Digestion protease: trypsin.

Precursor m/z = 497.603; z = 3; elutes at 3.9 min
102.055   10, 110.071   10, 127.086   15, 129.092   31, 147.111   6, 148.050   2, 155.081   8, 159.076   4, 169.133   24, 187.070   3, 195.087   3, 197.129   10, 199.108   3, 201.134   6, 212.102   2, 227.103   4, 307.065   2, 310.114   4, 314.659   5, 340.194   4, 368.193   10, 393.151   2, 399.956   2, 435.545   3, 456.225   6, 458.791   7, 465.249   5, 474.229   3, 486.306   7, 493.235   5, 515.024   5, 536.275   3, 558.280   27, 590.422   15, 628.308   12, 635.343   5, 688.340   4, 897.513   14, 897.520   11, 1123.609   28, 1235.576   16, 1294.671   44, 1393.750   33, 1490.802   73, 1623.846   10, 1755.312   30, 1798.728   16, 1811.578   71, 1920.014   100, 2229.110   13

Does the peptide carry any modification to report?
No reportable modification.

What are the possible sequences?
PVGNPEGPEKPNKK
Certainty: confident, 99%

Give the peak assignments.
1490.802 (parent+), 1294.671 (y12+), 1393.750 (y13+), 1123.609 (y10+), 169.133 (a2+), 897.513 (y8+), 102.055 (imm E), 368.193 (b4+), 197.129 (b2+), 486.306 (y4+), 147.111 (y1+), 465.249 (b5+)

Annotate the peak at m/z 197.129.
The ion observed at m/z 197.129 is b2+. It represents the first 2 residues (PV), charge 1+.

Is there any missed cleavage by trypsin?
Missed cleavage count: 1; located after K13.